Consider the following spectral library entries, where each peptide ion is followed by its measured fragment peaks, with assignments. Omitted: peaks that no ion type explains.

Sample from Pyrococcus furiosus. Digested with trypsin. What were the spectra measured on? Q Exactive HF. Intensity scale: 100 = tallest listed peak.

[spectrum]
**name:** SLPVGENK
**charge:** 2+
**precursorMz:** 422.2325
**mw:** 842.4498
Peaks
m/z 129.1024: 38 "y1-H2O"
m/z 130.0861: 10 "y1-NH3"
m/z 147.1128: 14 "y1"
m/z 169.1329: 39 "int(PV-CO)"
m/z 173.1282: 100 "a2"
m/z 197.1281: 11 "int(PV)"
m/z 201.1236: 12 "b2"
m/z 261.1541: 21 "y2"
m/z 322.1744: 29 "y6(2+)"
m/z 447.2194: 41 "y4"
m/z 546.2836: 10 "y5"
m/z 643.3378: 29 "y6"
How sure: near certain

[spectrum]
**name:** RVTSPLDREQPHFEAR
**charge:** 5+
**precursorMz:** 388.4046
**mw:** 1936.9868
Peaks
m/z 110.0717: 77 "Imm-H"
m/z 120.0811: 100 "b2-NH3(2+)"
m/z 170.1105: 15 "b3-H2O(2+)"
m/z 175.1192: 73 "y1"
m/z 228.1467: 90 "y2-H2O"
m/z 239.1501: 27 "b2-NH3"
m/z 246.1563: 91 "y2"
m/z 256.1763: 56 "b2"
m/z 329.2297: 15 "a3"
m/z 339.2136: 91 "b3-H2O"
m/z 357.2245: 62 "b3"
m/z 375.1983: 39 "y3"
m/z 416.2626: 20 "a4"
m/z 426.2483: 15 "b4-H2O"
m/z 428.8741: 15 "y10(3+)"
m/z 444.2548: 49 "b4"
m/z 466.5697: 88 "y11(3+)"
m/z 498.9194: 73 "y12(3+)"
m/z 499.2524: 75 "y12(3+) 13C"
m/z 522.2667: 98 "y4"
m/z 529.2369: 19 "int(DREQ)"
m/z 642.8072: 28 "y10(2+)"
m/z 699.3513: 41 "y11(2+)"
m/z 739.3685: 35 "y12-NH3(2+)"
m/z 756.3783: 25 "y6"
How sure: near certain